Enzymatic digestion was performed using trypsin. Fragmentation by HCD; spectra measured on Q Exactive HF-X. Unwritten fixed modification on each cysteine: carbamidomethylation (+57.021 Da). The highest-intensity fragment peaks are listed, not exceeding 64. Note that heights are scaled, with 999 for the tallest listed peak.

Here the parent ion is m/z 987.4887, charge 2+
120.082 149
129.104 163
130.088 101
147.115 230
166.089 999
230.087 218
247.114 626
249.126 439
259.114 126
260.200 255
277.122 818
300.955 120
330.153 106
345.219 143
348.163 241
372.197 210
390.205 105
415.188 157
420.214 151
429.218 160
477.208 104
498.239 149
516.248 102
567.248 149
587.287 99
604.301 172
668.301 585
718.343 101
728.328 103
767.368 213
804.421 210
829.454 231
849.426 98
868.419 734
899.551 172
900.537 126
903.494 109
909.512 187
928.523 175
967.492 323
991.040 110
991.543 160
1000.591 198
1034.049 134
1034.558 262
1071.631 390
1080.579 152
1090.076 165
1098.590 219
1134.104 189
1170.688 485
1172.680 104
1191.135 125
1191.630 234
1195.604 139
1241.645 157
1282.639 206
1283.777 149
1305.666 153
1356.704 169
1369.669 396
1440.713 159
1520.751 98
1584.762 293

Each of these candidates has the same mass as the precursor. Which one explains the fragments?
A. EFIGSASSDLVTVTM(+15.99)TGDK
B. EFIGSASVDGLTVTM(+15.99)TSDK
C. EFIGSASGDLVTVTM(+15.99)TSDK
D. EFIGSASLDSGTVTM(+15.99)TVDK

A (EFIGSASSDLVTVTM(+15.99)TGDK). b and y ion matches: 16 for A, 8 for B, 8 for C and 9 for D.

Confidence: confident
Annotated peaks: 277.122 -> b2, 868.419 -> y8, 668.301 -> y6, 249.126 -> a2, 1369.669 -> y13, 967.492 -> y9, 1584.762 -> y16, 348.163 -> VTM(+15.99) internal, 147.115 -> y1, 767.368 -> y7, 372.197 -> b3-H2O, 804.421 -> y8-CH4SO, 1282.639 -> y12, 604.301 -> y6-CH4SO, 129.104 -> y1-H2O, 429.218 -> b4-H2O, 1440.713 -> y14, 1305.666 -> y13-CH4SO, 1080.579 -> y10, 420.214 -> y4, 567.248 -> y5, 120.082 -> immonium F, 1195.604 -> y11, 259.114 -> b2-H2O, 903.494 -> y9-CH4SO, 330.153 -> VTM(+15.99)-H2O internal, 390.205 -> b3, 516.248 -> b5-H2O, 130.088 -> y1-NH3, 587.287 -> b6-H2O, 849.426 -> y17^2